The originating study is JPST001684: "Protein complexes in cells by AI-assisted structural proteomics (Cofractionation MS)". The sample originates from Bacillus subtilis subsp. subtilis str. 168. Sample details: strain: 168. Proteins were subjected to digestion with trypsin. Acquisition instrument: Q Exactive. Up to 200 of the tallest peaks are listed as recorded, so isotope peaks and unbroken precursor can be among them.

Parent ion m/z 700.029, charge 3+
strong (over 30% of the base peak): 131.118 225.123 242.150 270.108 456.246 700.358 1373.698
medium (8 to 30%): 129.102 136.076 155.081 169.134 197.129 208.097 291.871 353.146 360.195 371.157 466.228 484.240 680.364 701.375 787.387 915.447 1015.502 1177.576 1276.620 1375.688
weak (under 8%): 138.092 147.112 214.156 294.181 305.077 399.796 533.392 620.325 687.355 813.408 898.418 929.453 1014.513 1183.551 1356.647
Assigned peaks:
mz,ion
147.112,y1
294.181,y2
787.387,y6
915.447,y7
1014.513,y8
1177.576,y9
1373.698,y11
687.355,y11++
242.150,b2
129.102,y1-H2O
898.418,y7-NH3
225.123,b2-NH3
214.156,a2
270.108,internal PGD
371.157,internal PGDT
484.240,internal PGDTL
136.076,imm Y
Assignment: LQPGDTLPVYVQHNQNFK
Confidence in the match: secure
Calculated monoisotopic mass: 2097.0643 Da | Intensity explained: 49% | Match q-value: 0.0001 | Organism: Bacillus subtilis | Observed mass: 2097.065 Da | Residues whose order the peaks leave open: L1-Q2, P3-L7, P8-V9, H13-N16